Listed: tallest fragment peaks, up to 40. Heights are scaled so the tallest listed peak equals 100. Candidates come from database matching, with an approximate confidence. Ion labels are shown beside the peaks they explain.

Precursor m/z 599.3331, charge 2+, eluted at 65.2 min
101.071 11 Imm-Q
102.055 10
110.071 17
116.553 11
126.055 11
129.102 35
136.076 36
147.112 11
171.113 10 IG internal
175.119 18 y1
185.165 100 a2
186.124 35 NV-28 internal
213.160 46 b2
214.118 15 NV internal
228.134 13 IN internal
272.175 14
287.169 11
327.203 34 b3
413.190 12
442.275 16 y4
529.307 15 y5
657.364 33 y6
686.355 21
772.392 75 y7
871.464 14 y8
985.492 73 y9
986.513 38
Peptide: VINVDQSPIGR
Est. probability: 99%
Modifications: none; Chemical formula: C51H88N16O17; Error: +0.3 ppm; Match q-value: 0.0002; Order not shown by the fragments: V1-I2, P8-G10

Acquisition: The peptides result from digestion with trypsin. Instrument: Q Exactive HF; fragmentation: HCD.